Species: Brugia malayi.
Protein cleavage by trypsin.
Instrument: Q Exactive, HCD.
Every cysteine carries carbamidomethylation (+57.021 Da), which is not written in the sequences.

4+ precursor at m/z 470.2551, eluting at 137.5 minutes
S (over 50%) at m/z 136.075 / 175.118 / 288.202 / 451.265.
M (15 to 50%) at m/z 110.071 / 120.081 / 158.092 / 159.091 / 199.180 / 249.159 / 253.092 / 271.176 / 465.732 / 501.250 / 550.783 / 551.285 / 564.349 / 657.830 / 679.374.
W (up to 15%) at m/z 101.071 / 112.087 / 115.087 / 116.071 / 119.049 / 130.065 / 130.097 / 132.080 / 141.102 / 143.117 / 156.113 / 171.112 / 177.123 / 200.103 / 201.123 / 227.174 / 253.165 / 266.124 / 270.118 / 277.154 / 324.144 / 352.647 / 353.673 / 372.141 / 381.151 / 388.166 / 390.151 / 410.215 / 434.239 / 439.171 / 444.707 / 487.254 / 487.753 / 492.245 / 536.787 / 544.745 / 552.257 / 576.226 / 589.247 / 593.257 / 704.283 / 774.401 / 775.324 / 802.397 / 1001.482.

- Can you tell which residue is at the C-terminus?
  It is arginine (R).

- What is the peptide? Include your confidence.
  ILWHDHQAVVDLYLR
Estimated probability: 99%

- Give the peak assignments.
  101.071 imm(Q) | 110.071 imm(H) | 112.087 imm(R-NH3) | 136.075 imm(Y) | 143.117 internal-AV-CO | 158.092 y1-NH3 | 159.091 imm(W) | 171.112 internal-AV | 175.118 y1 | 199.180 a2 | 200.103 internal-QA | 227.174 b2 | 249.159 internal-LY-CO | 253.092 internal-HD | 266.124 internal-HQ | 271.176 y2-NH3 | 277.154 internal-LY | 288.202 y2 | 324.144 internal-WH | 381.151 internal-DHQ | 390.151 internal-HDH | 434.239 y3-NH3 | 439.171 internal-WHD | 451.265 y3 | 465.732 b7^2+ | 492.245 b8-H2O^2+ | 501.250 b8^2+ | 550.783 b9^2+ | 551.285 y13^3+ | 552.257 internal-LWHD | 564.349 y4 | 576.226 internal-WHDH | 657.830 b11^2+ | 679.374 y5 | 774.401 a6 | 802.397 b6 | 1001.482 b8

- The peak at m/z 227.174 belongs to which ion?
  For m/z 227.174, the assignment is b2: the first 2 residues (IL), charge 1+.

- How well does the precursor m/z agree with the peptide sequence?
  Theory gives m/z 470.2560; the error is then -1.9 ppm.